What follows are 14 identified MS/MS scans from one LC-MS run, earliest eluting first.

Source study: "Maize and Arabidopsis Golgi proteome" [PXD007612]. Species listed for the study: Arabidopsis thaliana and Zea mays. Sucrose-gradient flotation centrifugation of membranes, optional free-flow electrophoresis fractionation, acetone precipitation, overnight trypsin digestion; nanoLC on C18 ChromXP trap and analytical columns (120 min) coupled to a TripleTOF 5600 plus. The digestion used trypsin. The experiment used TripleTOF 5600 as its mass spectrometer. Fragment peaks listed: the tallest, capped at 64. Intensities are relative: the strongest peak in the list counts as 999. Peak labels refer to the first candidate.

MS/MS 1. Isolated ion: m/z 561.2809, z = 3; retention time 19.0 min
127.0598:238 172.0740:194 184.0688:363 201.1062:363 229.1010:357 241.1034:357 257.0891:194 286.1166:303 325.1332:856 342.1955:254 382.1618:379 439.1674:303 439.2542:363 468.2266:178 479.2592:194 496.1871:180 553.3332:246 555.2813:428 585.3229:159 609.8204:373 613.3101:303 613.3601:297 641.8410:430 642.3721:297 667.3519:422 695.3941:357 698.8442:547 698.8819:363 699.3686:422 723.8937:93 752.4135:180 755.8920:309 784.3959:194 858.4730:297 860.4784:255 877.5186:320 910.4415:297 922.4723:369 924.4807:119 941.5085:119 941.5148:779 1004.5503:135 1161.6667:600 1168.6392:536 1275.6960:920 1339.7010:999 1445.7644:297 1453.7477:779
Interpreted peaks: 941.5085 -> y8; 1168.6392 -> y11; 641.8410 -> y13 2+; 1339.7010 -> y14; 698.8819 -> y15 2+; 1453.7477 -> y16; 755.8920 -> y17 2+; 784.3959 -> y18 2+; 172.0740 -> b3; 229.1010 -> b4; 286.1166 -> b5; 877.5186 -> y8-CH4SO; 924.4807 -> y8-NH3; 1161.6667 -> y12-CH4SO; 1275.6960 -> y14-CH4SO; 723.8937 -> y17-CH4SO 2+; 325.1332 -> b6-H2O; 439.1674 -> b8-H2O; 496.1871 -> b9-H2O; 555.2813 -> parent-H2O 3+
Likeliest peptide: GGGGGGGGGGGLPM[Oxidation]TAPRPR
Match probability: 90%
Alternatives: none
Explained intensity: 49%; Cleavages seen: 8 of 19

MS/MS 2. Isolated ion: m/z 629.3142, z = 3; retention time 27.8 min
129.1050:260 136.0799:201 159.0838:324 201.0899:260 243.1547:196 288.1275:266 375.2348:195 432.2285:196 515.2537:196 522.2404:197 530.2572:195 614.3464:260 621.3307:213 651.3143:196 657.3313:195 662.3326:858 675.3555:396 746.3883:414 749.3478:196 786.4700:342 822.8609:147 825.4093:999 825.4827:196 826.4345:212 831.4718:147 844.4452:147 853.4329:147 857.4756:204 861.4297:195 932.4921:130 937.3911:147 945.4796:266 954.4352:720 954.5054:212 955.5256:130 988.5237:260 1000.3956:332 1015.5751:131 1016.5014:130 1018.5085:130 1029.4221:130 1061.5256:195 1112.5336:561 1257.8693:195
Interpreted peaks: 375.2348 -> y3; 662.3326 -> y6; 825.4093 -> y7; 954.4352 -> y8; 1112.5336 -> y10; 675.3555 -> b6; 861.4297 -> b8; 932.4921 -> b9; 1061.5256 -> b10; 129.1050 -> y1-H2O; 937.3911 -> y8-NH3; 657.3313 -> b6-H2O; 844.4452 -> b8-NH3; 201.0899 -> int(AE); 136.0799 -> Y immonium
Likeliest peptide: AKNYPTVSAEYSEAVEK
Match probability: 90%
Alternatives: none
Explained intensity: 47%; Cleavages seen: 7 of 16

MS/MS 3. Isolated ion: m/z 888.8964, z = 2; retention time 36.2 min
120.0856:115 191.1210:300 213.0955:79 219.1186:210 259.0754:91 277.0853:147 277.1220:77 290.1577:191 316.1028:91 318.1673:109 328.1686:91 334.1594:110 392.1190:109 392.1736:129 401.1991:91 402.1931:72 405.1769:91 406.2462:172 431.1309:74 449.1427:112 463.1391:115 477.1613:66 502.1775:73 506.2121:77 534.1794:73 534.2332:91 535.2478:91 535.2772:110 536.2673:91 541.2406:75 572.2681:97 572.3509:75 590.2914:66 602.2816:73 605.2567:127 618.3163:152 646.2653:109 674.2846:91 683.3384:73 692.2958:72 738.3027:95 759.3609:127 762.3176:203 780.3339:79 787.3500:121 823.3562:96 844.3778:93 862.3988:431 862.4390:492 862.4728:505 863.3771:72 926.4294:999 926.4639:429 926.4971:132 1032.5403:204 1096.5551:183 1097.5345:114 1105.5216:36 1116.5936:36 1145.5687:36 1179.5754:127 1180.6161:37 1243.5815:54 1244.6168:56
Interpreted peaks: 406.2462 -> y4; 535.2772 -> y5; 926.4294 -> y8; 1096.5551 -> y10; 1243.5815 -> y11; 219.1186 -> b2; 290.1577 -> b3; 405.1769 -> b4; 534.2332 -> b5; 738.3027 -> b7; 618.3163 -> y6-CH4SO; 862.4390 -> y8-CH4SO; 844.3778 -> y15-H2O 2+; 674.2846 -> b7-CH4SO; 191.1210 -> a2; 392.1190 -> int(DEM[Oxidation]); 392.1736 -> int(PFM[Oxidation]); 449.1427 -> int(DEM[Oxidation]G); 120.0856 -> F immonium
Likeliest peptide: AFADEM[Oxidation]GIPFM[Oxidation]ETSAK
Match probability: 99%
Alternatives: none
Explained intensity: 42%; Cleavages seen: 9 of 15

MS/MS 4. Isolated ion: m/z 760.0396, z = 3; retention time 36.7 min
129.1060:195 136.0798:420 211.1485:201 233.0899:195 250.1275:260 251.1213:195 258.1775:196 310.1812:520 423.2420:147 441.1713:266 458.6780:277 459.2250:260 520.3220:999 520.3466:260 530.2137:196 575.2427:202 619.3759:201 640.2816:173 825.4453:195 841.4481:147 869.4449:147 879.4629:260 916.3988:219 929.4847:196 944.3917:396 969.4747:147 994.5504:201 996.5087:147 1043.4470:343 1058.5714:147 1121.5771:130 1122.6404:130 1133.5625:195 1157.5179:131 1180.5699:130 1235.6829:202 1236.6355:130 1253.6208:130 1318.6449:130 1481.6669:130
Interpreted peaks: 310.1812 -> y2; 520.3220 -> y4; 619.3759 -> y5; 994.5504 -> y8; 1122.6404 -> y9; 1235.6829 -> y10; 441.1713 -> b3; 944.3917 -> b7; 1043.4470 -> b8; 129.1060 -> y1-H2O; 250.1275 -> a2; 530.2137 -> int(YHDN); 136.0798 -> Y immonium
Likeliest peptide: NYYHDNHVIQDM[Oxidation]LVPLYK
Match probability: 90%
Alternatives: none
Explained intensity: 47%; Cleavages seen: 8 of 17

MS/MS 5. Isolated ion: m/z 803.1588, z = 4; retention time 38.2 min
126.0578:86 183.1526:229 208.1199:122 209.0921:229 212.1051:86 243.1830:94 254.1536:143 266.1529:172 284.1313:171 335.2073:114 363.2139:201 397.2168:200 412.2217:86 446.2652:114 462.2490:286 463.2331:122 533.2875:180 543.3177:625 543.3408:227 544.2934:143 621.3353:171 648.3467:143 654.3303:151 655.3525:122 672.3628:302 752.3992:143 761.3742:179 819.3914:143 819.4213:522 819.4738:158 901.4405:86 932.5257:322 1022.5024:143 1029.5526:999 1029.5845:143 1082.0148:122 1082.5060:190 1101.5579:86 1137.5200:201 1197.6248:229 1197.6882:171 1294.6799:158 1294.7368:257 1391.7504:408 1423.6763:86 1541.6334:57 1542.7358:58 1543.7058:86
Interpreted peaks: 446.2652 -> y4; 543.3177 -> y5; 672.3628 -> y6; 819.4213 -> y7; 932.5257 -> y8; 1029.5526 -> y9; 1197.6248 -> y11; 1294.6799 -> y12; 1391.7504 -> y13; 654.3303 -> y6-H2O; 655.3525 -> y6-NH3; 752.3992 -> y14-NH3 2+; 209.0921 -> b2-NH3; 621.3353 -> b7-H2O; 1022.5024 -> b11-H2O; 1137.5200 -> b12-H2O; 1543.7058 -> b15-H2O; 901.4405 -> b17-NH3 2+; 1082.0148 -> b21-H2O 2+; 1082.5060 -> b21-NH3 2+; 266.1529 -> int(PPA)
Likeliest peptide: QPIGTAAQGTDDKDYKEPPPAPLFEPGELK
Match probability: 90%
Alternatives: none
Explained intensity: 58%; Cleavages seen: 9 of 29

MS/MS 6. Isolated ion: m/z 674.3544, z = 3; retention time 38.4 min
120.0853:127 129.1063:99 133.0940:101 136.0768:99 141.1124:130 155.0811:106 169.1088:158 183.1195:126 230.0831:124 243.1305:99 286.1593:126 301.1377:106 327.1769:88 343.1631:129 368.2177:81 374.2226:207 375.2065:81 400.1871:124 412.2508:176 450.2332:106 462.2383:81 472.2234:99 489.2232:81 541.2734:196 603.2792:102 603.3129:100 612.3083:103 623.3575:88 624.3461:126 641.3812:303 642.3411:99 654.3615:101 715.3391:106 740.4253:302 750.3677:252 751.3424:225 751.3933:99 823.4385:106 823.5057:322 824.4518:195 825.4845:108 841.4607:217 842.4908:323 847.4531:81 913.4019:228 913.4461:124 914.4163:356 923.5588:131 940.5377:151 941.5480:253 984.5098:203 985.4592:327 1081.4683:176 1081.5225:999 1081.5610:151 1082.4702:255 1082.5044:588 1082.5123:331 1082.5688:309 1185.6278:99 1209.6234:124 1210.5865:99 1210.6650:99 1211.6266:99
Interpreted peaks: 374.2226 -> y3; 489.2232 -> y4; 603.2792 -> y5; 750.3677 -> y6; 913.4019 -> y7; 1081.5225 -> y9; 541.2734 -> y9 2+; 641.3812 -> b6; 740.4253 -> b7; 841.4607 -> b8; 940.5377 -> b9; 824.4518 -> b15 2+; 286.1593 -> y2-NH3; 472.2234 -> y4-NH3; 623.3575 -> b6-H2O; 624.3461 -> b6-NH3; 823.4385 -> b8-H2O; 412.2508 -> b8-H2O 2+; 343.1631 -> int(IND); 400.1871 -> int(NDAV); 136.0768 -> Y immonium
Likeliest peptide: KINDAVVTVPAYFNDAQR
Match probability: 99%
Alternatives: none
Explained intensity: 38%; Cleavages seen: 9 of 17

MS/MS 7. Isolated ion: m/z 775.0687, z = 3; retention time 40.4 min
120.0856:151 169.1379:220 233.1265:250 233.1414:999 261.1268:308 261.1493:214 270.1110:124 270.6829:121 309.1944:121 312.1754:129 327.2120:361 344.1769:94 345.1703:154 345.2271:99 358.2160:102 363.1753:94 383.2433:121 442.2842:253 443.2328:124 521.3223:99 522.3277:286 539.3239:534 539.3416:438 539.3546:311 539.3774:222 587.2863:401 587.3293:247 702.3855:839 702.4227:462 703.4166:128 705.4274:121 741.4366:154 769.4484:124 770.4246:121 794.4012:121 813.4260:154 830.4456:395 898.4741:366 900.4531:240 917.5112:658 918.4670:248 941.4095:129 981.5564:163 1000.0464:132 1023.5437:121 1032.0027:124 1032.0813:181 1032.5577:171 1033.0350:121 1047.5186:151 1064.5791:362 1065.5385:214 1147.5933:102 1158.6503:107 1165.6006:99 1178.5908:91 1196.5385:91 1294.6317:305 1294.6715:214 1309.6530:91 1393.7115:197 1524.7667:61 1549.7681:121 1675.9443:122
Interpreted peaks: 345.2271 -> y3; 442.2842 -> y4; 539.3239 -> y5; 702.3855 -> y6; 830.4456 -> y7; 917.5112 -> y8; 1064.5791 -> y9; 1165.6006 -> y10; 1294.6317 -> y11; 1393.7115 -> y12; 1032.0027 -> y18 2+; 261.1268 -> b2; 587.3293 -> b5; 327.2120 -> y3-H2O; 900.4531 -> y8-NH3; 1047.5186 -> y9-NH3; 1147.5933 -> y10-H2O; 1000.0464 -> y18-CH4SO 2+; 1023.5437 -> y18-NH3 2+; 813.4260 -> b7-H2O; 233.1265 -> a2; 443.2328 -> int(PM[Oxidation]VV)
Likeliest peptide: M[Oxidation]IPTKPM[Oxidation]VVETFSQYPPLGR
Match probability: 99%
Alternatives: none
Explained intensity: 43%; Cleavages seen: 12 of 19

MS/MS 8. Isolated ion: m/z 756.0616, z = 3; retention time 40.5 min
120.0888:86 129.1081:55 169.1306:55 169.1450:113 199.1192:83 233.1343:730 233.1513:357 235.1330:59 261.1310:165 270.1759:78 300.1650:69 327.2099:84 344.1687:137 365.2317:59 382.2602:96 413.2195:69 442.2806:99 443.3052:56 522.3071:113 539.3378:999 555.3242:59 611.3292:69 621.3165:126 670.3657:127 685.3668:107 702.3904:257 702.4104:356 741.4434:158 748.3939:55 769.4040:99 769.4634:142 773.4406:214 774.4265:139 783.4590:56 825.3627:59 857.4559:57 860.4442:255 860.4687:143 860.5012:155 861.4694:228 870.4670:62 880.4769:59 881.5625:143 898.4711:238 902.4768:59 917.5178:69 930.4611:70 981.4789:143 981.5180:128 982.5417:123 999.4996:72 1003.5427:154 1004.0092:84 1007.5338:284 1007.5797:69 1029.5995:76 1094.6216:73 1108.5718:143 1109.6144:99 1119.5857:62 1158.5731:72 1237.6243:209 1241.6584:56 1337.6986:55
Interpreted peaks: 442.2806 -> y4; 539.3378 -> y5; 270.1759 -> y5 2+; 702.3904 -> y6; 773.4406 -> y7; 860.4687 -> y8; 1007.5338 -> y9; 1108.5718 -> y10; 1237.6243 -> y11; 1003.5427 -> y18 2+; 261.1310 -> b2; 930.4611 -> b8; 1158.5731 -> b10; 522.3071 -> y5-NH3; 685.3668 -> y6-NH3; 1241.6584 -> b11-H2O; 621.3165 -> b11-H2O 2+; 233.1343 -> a2; 327.2099 -> int(PTK); 344.1687 -> int(PM[Oxidation]V); 670.3657 -> int(PTKPM[Oxidation]V)
Likeliest peptide: M[Oxidation]IPTKPM[Oxidation]VVETFSAYPPLGR
Match probability: 99%
Alternatives: none
Explained intensity: 48%; Cleavages seen: 10 of 19

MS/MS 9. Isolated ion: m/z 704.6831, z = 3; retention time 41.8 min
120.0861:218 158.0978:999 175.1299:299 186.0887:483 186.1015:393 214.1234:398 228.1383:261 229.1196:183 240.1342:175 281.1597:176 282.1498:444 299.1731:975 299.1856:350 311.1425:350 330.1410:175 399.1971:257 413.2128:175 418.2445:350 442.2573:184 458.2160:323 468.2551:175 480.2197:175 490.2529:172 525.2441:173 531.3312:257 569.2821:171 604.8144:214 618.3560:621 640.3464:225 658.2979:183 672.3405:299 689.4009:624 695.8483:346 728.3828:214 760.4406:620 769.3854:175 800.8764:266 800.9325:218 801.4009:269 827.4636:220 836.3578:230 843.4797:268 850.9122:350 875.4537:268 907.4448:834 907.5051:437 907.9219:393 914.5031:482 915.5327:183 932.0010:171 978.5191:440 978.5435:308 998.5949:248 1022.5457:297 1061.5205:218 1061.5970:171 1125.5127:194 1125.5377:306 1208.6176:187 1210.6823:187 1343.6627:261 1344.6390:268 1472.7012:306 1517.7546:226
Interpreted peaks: 418.2445 -> y3; 531.3312 -> y4; 618.3560 -> y5; 689.4009 -> y6; 760.4406 -> y7; 907.4448 -> y8; 978.5191 -> y9; 1125.5377 -> y10; 1343.6627 -> y12; 672.3405 -> y12 2+; 800.8764 -> y14 2+; 186.0887 -> b2; 299.1731 -> b3; 413.2128 -> b4; 769.3854 -> b7; 843.4797 -> y8-CH4SO; 914.5031 -> y9-CH4SO; 1208.6176 -> y11-CH4SO; 281.1597 -> b3-H2O; 282.1498 -> b3-NH3; 158.0978 -> a2; 214.1234 -> int(NV); 228.1383 -> int(IN); 229.1196 -> int(VE)
Likeliest peptide: NAINVEQAFM[Oxidation]AM[Oxidation]AASIKDR
Match probability: 99%
Alternatives: none
Explained intensity: 50%; Cleavages seen: 13 of 18

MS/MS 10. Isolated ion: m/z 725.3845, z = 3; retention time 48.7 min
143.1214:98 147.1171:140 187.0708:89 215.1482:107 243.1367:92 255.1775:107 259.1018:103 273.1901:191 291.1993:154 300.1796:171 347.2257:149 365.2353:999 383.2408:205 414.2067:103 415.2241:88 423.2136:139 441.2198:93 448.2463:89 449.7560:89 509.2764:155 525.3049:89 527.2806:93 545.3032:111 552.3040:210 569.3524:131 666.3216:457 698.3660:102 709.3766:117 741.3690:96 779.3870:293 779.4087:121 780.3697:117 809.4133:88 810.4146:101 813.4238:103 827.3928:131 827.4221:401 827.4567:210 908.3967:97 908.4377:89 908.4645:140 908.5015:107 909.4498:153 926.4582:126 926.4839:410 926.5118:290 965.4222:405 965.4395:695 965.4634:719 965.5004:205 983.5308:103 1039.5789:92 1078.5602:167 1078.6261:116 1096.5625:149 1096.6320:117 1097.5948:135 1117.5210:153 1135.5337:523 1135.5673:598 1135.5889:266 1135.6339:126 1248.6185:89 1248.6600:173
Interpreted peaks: 147.1171 -> y1; 423.2136 -> y3; 666.3216 -> y5; 779.3870 -> y6; 908.4377 -> y7; 965.4634 -> y8; 1078.5602 -> y9; 1135.5673 -> y10; 1248.6600 -> y11; 569.3524 -> b6; 698.3660 -> b7; 827.4221 -> b8; 414.2067 -> b8 2+; 926.4839 -> b9; 1039.5789 -> b10; 1096.6320 -> b11; 1117.5210 -> y10-H2O; 552.3040 -> b6-NH3; 809.4133 -> b8-H2O; 810.4146 -> b8-NH3; 908.5015 -> b9-H2O; 909.4498 -> b9-NH3; 143.1214 -> a2; 187.0708 -> int(GE); 243.1367 -> int(EL)
Likeliest peptide: LGKNGVEEVLGLGELNEFEK
Match probability: 99%
Alternatives: none
Explained intensity: 42%; Cleavages seen: 12 of 19

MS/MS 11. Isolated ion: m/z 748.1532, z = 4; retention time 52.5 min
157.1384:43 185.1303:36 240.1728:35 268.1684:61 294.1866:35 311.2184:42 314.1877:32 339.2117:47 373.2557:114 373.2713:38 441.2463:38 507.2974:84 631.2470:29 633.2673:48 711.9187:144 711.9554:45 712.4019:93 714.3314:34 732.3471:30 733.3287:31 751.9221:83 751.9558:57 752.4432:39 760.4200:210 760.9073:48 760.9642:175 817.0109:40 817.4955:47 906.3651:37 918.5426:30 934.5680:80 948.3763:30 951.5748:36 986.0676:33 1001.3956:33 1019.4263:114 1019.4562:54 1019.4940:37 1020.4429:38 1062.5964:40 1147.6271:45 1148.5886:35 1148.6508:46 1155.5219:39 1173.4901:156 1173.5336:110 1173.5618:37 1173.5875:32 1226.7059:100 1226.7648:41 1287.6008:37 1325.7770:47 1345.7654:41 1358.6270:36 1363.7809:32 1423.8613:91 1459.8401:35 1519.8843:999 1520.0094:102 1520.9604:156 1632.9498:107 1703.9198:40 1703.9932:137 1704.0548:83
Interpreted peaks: 373.2557 -> y3; 951.5748 -> y8; 1226.7059 -> y11; 1325.7770 -> y12; 711.9187 -> y13 2+; 1519.8843 -> y14; 760.4200 -> y14 2+; 507.2974 -> y14 3+; 1632.9498 -> y15; 817.0109 -> y15 2+; 1703.9932 -> y16; 986.0676 -> y19 2+; 185.1303 -> b2; 633.2673 -> b6; 732.3471 -> b7; 948.3763 -> b9; 1019.4263 -> b10; 1173.4901 -> b12; 934.5680 -> y8-NH3; 1062.5964 -> y10-NH3; 751.9221 -> y14-NH3 2+; 714.3314 -> b7-H2O; 1001.3956 -> b10-H2O; 1155.5219 -> b12-H2O; 157.1384 -> a2; 268.1684 -> int(PGI); 294.1866 -> int(PPV); 441.2463 -> int(PPVF); 1020.4429 -> b10 isotope
Likeliest peptide: ALEGDM[Oxidation]VTDAPGIALPPVFGAPIRPDVVR
Match probability: 99%
Alternatives: none
Explained intensity: 61%; Cleavages seen: 14 of 28

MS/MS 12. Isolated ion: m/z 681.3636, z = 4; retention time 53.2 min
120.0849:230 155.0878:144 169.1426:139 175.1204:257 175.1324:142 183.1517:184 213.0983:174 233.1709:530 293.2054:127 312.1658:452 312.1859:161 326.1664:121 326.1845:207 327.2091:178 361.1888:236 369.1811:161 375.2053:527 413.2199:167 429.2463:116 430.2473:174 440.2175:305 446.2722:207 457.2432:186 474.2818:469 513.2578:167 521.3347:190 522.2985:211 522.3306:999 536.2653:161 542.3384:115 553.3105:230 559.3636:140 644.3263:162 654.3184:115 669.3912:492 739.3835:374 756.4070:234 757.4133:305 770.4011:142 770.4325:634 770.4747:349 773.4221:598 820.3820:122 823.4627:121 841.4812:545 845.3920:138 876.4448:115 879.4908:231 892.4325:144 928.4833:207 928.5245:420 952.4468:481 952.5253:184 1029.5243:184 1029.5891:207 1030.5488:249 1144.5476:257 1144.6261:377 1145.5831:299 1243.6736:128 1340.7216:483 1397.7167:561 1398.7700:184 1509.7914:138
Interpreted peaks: 175.1204 -> y1; 312.1859 -> y2; 522.3306 -> y4; 669.3912 -> y5; 770.4325 -> y6; 841.4812 -> y7; 928.4833 -> y8; 1029.5243 -> y9; 1144.5476 -> y10; 1243.6736 -> y11; 1340.7216 -> y12; 1397.7167 -> y13; 375.2053 -> b3; 474.2818 -> b4; 773.4221 -> b7; 823.4627 -> y7-H2O; 457.2432 -> b4-NH3; 756.4070 -> b7-NH3; 233.1709 -> a2; 327.2091 -> int(NVL); 361.1888 -> int(FNV); 369.1811 -> int(GPVD); 440.2175 -> int(PIDN); 553.3105 -> int(PIDNL)
Likeliest peptide: IFNVLGEPIDNLGPVDTSATFPIHR
Match probability: 99%
Alternatives: none
Explained intensity: 51%; Cleavages seen: 15 of 24

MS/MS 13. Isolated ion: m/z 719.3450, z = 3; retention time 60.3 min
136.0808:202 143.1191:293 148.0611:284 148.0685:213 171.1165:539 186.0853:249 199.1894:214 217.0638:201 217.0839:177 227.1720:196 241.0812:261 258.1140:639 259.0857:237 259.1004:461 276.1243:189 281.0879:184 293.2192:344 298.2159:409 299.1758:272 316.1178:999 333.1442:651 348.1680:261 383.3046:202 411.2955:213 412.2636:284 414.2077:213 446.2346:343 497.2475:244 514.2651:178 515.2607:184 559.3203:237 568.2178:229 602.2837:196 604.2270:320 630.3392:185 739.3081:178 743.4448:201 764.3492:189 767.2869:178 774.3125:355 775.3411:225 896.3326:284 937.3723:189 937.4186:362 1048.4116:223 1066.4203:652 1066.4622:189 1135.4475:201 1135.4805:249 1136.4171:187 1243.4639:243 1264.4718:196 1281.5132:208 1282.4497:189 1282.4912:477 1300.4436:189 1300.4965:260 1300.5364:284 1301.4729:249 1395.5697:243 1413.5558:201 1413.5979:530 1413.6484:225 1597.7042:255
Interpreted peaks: 148.0611 -> y1; 276.1243 -> y2; 333.1442 -> y3; 446.2346 -> y4; 559.3203 -> y5; 630.3392 -> y6; 743.4448 -> y7; 171.1165 -> b2; 299.1758 -> b4; 414.2077 -> b5; 515.2607 -> b6; 602.2837 -> b7; 774.3125 -> b9; 937.3723 -> b10; 1066.4203 -> b11; 1300.4965 -> b13; 1413.5979 -> b14; 1597.7042 -> b16; 258.1140 -> y2-H2O; 259.0857 -> y2-NH3; 316.1178 -> y3-NH3; 497.2475 -> b6-H2O; 1048.4116 -> b11-H2O; 1135.4475 -> b12-H2O; 1282.4912 -> b13-H2O; 1395.5697 -> b14-H2O; 143.1191 -> a2; 186.0853 -> int(GQ); 217.0839 -> int(DT); 298.2159 -> int(LLA); 348.1680 -> int(SM[Oxidation]L); 411.2955 -> int(LLAL); 412.2636 -> int(LLGQ)
Likeliest peptide: AVAGDTSGDYESM[Oxidation]LLALLGQE
Match probability: 99%
Alternatives: none
Explained intensity: 60%; Cleavages seen: 16 of 20

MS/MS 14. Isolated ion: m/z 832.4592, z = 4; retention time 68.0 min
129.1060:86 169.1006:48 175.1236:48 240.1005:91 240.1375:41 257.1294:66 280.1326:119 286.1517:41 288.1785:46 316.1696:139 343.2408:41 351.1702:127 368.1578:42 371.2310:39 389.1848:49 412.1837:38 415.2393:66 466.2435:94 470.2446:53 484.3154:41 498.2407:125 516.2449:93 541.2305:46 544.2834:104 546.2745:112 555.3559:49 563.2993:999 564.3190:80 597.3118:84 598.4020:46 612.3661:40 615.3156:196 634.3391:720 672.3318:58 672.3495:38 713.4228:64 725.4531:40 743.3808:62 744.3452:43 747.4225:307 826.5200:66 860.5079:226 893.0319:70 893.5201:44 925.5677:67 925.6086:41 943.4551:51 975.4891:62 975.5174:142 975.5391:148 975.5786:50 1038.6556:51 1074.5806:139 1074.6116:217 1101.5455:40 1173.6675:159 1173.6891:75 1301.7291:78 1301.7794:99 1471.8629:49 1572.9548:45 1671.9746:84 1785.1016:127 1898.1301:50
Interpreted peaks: 175.1236 -> y1; 466.2435 -> y3; 563.2993 -> y4; 634.3391 -> y5; 747.4225 -> y6; 860.5079 -> y7; 975.5174 -> y8; 1074.5806 -> y9; 1173.6675 -> y10; 1301.7794 -> y11; 1471.8629 -> y13; 1572.9548 -> y14; 1671.9746 -> y15; 1785.1016 -> y16; 893.0319 -> y16 2+; 1898.1301 -> y17; 516.2449 -> b5; 615.3156 -> b6; 744.3452 -> b7; 943.4551 -> b9; 286.1517 -> y2-NH3; 546.2745 -> y4-NH3; 280.1326 -> b3-H2O; 351.1702 -> b4-H2O; 498.2407 -> b5-H2O; 597.3118 -> b6-H2O; 169.1006 -> int(AP); 240.1375 -> int(APA); 257.1294 -> int(QQ); 316.1696 -> int(PAF); 371.2310 -> int(LVTG); 389.1848 -> int(PYQ); 415.2393 -> int(PAFV); 544.2834 -> int(PAFVE); 672.3318 -> int(PAFVEQ); 893.5201 -> y16 2+ isotope
Likeliest peptide: EAPAFVEQATEQQILVTGIKVVDLLAPYQR
Match probability: 99%
Alternatives: none
Explained intensity: 74%; Cleavages seen: 19 of 29